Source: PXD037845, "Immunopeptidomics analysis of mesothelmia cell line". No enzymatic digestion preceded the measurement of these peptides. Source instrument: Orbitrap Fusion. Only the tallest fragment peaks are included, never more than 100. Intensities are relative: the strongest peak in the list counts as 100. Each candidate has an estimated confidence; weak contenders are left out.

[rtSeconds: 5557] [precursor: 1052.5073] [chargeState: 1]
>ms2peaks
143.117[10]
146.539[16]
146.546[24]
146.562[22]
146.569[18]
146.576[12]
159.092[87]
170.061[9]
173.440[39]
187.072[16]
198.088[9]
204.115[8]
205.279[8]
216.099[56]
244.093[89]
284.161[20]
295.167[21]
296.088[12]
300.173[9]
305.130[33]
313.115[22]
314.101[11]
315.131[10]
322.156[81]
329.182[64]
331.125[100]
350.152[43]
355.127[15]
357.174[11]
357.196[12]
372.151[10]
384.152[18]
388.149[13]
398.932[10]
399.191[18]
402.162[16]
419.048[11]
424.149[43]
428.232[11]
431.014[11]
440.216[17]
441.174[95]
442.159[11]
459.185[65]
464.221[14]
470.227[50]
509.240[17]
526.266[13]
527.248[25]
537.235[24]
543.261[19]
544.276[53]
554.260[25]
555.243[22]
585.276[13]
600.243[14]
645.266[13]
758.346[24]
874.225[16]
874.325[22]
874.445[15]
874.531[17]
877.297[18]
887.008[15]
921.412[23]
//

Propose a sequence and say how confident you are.
SQDAGIWYL (confidence 0.99)

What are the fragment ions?
imm. W	159.092
b2	216.099
int DAG	244.093
y2	295.167
int QDA	315.131
b3	331.125
int DAGI	357.174
int QDAG	372.151
b4-H2O	384.152
b4	402.162
int AGIW	428.232
b5-H2O	441.174
b5-NH3	442.159
b5	459.185
b6-H2O	554.260
b6-NH3	555.243
b7	758.346
b8	921.412